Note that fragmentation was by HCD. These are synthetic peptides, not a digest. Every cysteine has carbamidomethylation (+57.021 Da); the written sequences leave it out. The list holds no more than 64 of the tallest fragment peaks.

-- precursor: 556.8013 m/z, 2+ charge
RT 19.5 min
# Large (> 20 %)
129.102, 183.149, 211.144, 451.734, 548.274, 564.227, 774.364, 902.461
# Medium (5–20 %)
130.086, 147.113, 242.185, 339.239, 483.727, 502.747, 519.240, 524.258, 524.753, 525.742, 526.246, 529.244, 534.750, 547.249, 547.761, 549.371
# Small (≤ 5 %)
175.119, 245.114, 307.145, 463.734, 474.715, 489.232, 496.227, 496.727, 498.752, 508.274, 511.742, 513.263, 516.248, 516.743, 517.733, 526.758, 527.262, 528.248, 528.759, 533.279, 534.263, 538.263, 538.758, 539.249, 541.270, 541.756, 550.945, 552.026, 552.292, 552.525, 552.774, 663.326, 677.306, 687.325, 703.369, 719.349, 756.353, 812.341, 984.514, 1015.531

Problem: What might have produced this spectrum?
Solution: PIKPLPCCK - 0.99

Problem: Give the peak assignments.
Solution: 129.102 = y1-18; 130.086 = y1-17; 147.113 = y1; 183.149 = a2; 211.144 = b2; 242.185 = internal IK; 307.145 = y2; 339.239 = b3; 451.734 = y7(2+); 508.274 = y8(2+); 549.371 = b5; 564.227 = y4; 677.306 = y5; 774.364 = y6; 902.461 = y7

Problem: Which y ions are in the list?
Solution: y1, y2, y4, y5, y6, y7 and y8.

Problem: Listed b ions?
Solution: b2, b3 and b5.

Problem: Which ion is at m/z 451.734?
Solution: Ion y7(2+) is the peak at m/z 451.734: the last 7 residues (KPLPCCK), charge 2+.

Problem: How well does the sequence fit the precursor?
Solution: Theory gives m/z 556.8014; the error is then -0.1 ppm.